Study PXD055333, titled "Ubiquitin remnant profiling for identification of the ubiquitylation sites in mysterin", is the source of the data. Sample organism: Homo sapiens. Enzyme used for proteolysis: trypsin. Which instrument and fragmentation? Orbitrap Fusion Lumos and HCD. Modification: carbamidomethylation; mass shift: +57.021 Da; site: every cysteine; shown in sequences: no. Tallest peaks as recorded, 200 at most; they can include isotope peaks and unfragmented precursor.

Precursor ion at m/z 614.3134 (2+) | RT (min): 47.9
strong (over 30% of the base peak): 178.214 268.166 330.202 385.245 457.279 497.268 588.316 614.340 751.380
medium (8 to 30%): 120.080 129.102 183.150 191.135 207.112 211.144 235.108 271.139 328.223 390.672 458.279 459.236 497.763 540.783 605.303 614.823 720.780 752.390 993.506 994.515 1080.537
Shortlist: {"FSK[+114.0429]YMPNVK": "99%"}
Formula: C56H86N14O15S
Monoisotopic mass: 1226.6118 Da
Precursor error: +0.4 ppm
Intensity explained: 49%
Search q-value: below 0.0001
Protein: Spliceosome RNA helicase DDX39B (DDX39B, Q13838)
Position in protein: 136-144
Species: Homo sapiens
Neutral mass: 1226.612 Da
Residues whose order the peaks leave open: P6-K9
Assignments: 120.080 imm(F), 129.102 y1-H2O, 207.112 a2, 235.108 b2, 457.279 y4, 458.279 y4 13C, 459.236 b3-H2O, 497.268 y7(2+), 540.783 y8(2+), 588.316 y5, 605.303 precursor-H2O(2+), 751.380 y6, 752.390 y6 13C, 993.506 y7, 994.515 y7 13C, 1080.537 y8